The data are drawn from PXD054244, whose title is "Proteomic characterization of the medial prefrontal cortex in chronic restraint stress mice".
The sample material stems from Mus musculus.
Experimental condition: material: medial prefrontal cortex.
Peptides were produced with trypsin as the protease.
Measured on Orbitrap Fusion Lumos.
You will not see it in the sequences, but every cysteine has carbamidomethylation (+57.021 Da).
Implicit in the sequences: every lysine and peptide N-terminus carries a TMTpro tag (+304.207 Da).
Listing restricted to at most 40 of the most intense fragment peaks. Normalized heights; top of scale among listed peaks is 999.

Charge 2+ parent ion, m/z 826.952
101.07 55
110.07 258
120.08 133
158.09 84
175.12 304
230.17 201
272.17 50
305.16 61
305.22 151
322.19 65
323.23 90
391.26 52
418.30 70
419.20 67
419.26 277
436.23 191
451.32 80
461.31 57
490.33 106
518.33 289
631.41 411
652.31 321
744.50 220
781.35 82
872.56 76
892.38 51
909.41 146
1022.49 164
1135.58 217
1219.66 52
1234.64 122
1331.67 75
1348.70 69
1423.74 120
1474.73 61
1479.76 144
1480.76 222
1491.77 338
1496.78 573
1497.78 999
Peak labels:
  175.12 y1
  322.19 y2
  436.23 y3
  652.31 y5
  781.35 y6
  909.41 y7
  1022.49 y8
  1135.58 y9
  1234.64 y10
  419.26 b1
  518.33 b2
  631.41 b3
  744.50 b4
  872.56 b5
  158.09 y1-17
  305.16 y2-17
  419.20 y3-17
  892.38 y7-17
  391.26 a1
  490.33 a2
  101.07 Imm-Q
  120.08 Imm-F
  305.22 tag ion
Sequence: NVLIQESENFR (99%)
Modifications: only the fixed ones
Monoisotopic mass: 1651.8854 Da
Intensity explained: 51%
Backbone bonds with an ion: 9 of 10
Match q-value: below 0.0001
Source protein: Liprin-alpha-2 (Ppfia2, Q8BSS9)
Protein positions: 495-505
Residues the ladder does not order: S7-E8